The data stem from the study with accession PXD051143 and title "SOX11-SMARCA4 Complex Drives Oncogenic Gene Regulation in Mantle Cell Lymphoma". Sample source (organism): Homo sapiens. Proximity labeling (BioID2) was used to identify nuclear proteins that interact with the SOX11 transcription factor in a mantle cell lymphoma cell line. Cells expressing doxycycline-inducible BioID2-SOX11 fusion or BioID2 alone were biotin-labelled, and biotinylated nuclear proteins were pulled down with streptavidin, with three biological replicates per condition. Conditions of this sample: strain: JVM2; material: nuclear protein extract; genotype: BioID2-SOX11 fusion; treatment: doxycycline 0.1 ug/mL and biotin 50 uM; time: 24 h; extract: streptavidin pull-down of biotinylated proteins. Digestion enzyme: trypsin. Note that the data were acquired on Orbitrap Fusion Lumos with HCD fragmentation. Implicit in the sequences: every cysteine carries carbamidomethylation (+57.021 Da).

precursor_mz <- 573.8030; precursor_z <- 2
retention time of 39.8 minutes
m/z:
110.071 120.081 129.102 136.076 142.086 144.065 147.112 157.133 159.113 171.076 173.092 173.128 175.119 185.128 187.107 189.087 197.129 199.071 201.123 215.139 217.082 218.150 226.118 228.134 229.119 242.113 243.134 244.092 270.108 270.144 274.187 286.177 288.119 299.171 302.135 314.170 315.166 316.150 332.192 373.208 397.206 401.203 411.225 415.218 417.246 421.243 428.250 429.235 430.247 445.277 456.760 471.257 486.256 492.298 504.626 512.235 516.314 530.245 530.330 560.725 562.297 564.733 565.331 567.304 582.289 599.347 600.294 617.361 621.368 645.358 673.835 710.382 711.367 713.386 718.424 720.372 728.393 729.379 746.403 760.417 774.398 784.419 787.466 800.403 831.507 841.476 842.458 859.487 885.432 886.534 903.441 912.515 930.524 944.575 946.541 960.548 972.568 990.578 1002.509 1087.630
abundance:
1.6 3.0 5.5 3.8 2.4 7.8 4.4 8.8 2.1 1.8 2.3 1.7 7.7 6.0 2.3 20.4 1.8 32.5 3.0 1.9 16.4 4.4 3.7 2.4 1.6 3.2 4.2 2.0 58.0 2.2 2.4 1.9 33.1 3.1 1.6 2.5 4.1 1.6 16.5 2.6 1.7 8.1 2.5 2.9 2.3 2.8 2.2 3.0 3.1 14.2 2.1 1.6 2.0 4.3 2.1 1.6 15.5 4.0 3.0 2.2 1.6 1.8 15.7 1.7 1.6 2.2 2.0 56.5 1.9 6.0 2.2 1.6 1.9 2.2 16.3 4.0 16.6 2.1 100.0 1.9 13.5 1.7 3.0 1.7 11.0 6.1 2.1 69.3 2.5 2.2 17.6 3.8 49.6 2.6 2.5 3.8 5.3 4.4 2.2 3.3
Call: DTALETALNAK, almost certain
Mods: none
Error: -1.2 ppm
Explained intensity: 73%
Protein match: SWI/SNF-related matrix-associated actin-dependent regulator of chromatin subfamily A member 4 (SMARCA4, P51532)
Residues: 427-437
Species: Homo sapiens
Assigned peaks:
129.102	y1-H2O
147.112	y1
157.133	AL-CO internal
173.092	TA internal
185.128	AL internal
189.087	a2
199.071	b2-H2O
201.123	y2-NH3
215.139	LE-CO internal
217.082	b2
218.150	y2
228.134	LN internal
243.134	LE internal
270.108	b3-H2O
286.177	TAL internal
288.119	b3
299.171	ALN internal
302.135	ETA internal
314.170	ALE internal
315.166	y3-NH3
332.192	y3
373.208	a4
401.203	b4
415.218	TALE internal
421.243	y8-H2O^2
428.250	y4-NH3
430.247	y8^2
445.277	y4
456.760	y9-H2O^2
512.235	b5-H2O
516.314	y5
530.245	b5
599.347	y6-H2O
617.361	y6
728.393	y7-H2O
729.379	y7-NH3
746.403	y7
841.476	y8-H2O
842.458	y8-NH3
859.487	y8
912.515	y9-H2O
930.524	y9